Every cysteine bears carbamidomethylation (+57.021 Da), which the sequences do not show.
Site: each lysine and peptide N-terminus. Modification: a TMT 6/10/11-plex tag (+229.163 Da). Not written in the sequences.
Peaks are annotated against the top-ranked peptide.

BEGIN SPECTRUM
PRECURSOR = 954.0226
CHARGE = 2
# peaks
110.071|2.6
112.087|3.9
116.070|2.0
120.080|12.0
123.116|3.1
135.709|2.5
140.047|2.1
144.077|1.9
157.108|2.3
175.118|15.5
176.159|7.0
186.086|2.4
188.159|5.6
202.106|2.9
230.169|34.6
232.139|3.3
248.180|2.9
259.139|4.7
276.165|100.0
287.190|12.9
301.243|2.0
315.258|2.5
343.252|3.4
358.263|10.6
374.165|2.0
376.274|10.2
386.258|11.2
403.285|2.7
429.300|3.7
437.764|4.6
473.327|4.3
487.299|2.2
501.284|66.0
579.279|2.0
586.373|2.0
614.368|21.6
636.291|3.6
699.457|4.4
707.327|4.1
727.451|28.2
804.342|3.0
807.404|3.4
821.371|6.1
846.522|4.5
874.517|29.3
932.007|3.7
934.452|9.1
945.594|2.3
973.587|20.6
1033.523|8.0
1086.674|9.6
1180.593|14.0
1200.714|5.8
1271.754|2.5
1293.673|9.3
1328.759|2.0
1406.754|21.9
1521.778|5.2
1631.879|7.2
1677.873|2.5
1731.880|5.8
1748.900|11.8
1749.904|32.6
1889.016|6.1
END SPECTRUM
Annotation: y(1) (175.118) | y(2) (276.165) | y(6) (636.291) | y(7) (707.327) | y(8) (821.371) | y(9) (934.452) | y(10) (1033.523) | y(11) (1180.593) | y(12) (1293.673) | y(13) (1406.754) | y(14) (1521.778) | b(1) (287.190) | b(2) (386.258) | b(3) (501.284) | b(4) (614.368) | b(5) (727.451) | b(6) (874.517) | b(7) (973.587) | b(8) (1086.674) | b(9) (1200.714) | b(10) (1271.754) | b(11) (1328.759) | b(14) (1631.879) | y(1)-H2O (157.108) | y(2)-NH3 (259.139) | y(3)-NH3 (374.165) | y(8)-NH3 (804.342) | a(2) (358.263) | a(4) (586.373) | a(5) (699.457) | a(6) (846.522) | a(7) (945.594) | internal-NA (186.086) | immonium R-NH3 (112.087) | immonium F (120.080) | intact tag (230.169)
Interpretation: GVDLLFVINAGSTDTR (prob. 0.99)
Modifications: only the fixed ones; Molecular formula: C81[13C]4H140N21[15N]O27; Calculated mass: 1906.0363 Da; Precursor error: -3.0 ppm; Bond coverage: 13 of 15; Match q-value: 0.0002; Protein match: VWFA domain-containing protein (NEMVEDRAFT_v1g207953, A7S7E3)

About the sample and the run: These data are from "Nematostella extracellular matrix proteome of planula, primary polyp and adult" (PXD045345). The specimen is from Nematostella vectensis. Sample conditions: material: decellularized mesoglea (extracellular matrix). Cleavage enzyme: trypsin. The instrument used was Q Exactive.